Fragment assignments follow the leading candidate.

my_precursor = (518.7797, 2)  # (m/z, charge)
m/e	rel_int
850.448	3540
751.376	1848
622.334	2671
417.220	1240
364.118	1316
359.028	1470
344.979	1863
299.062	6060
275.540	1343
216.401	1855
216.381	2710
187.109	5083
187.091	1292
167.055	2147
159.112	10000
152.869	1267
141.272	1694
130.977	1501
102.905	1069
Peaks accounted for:
m/z 159.112: a2
m/z 187.109: b2
m/z 417.220: y8-NH3++
m/z 622.334: y6
m/z 751.376: y7
m/z 850.448: y8
Likeliest peptide: SVVETSISSK (90%)
Mods: none
Theoretical neutral mass: 1035.5448 Da
Mass error: +0.0 ppm
Cleavages seen: 3 of 9
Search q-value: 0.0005
Source protein: T-complex protein 1, alpha subunit (H312_01621, A0A059F1W6)
Stretches of unproven order: S1-V2, T5-K10

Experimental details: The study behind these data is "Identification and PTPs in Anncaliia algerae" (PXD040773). The sample under study is from Anncaliia algerae. The sample: material: purified polar tubes from germinated spores; extract: sequential extract: 2.5% SDS, then 2.5% SDS with 100 mM DTT. Digestion: trypsin. Fragmentation was carried out by HCD, with Q Exactive HF as the instrument.